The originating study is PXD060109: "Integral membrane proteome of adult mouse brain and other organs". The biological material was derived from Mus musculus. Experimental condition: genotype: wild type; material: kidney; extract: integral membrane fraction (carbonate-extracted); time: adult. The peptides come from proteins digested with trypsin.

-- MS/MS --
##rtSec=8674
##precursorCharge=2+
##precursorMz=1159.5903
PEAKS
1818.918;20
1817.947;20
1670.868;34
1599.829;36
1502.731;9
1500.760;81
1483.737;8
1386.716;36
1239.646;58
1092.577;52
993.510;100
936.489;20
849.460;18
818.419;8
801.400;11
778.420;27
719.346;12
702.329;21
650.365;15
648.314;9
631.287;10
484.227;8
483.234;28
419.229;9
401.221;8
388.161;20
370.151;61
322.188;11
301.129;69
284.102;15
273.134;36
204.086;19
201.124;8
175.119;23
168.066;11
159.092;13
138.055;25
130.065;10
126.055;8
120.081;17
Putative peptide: NWSLFAVNFFVGSAGASQLFR - 0.99
Modified residues: none | Calculated mass: 2317.1644 Da | Mass error: +0.7 ppm | Intensity explained: 88% | Cleavages seen: 16 of 20 | Species: Mus musculus | Order not shown by the fragments: N1-W2, G15-A16, S17-L19
Marked peaks: y1 +R 175.119 | y2 +F 322.188 | y5 +SQL 650.365 | y7 +GA 778.420 | y8 +A 849.460 | y9 +S 936.489 | y10 +G 993.510 | y11 +V 1092.577 | y12 +F 1239.646 | y13 +F 1386.716 | y14 +N 1500.760 | y15 +V 1599.829 | y16 +A 1670.868 | y17 +F 1817.947 | b2 +NW 301.129 | b3 +S 388.161 | b5 +LF 648.314 | b6 +A 719.346 | b7 +V 818.419 | y14-NH3 1483.737 | b2-NH3 284.102 | b3-H2O 370.151 | b4-H2O 483.234 | b5-NH3 631.287 | b6-NH3 702.329 | b7-NH3 801.400 | a2 273.134 | internal-SL 201.124 | internal-SLFA 419.229 | F immonium 120.081 | W immonium 159.092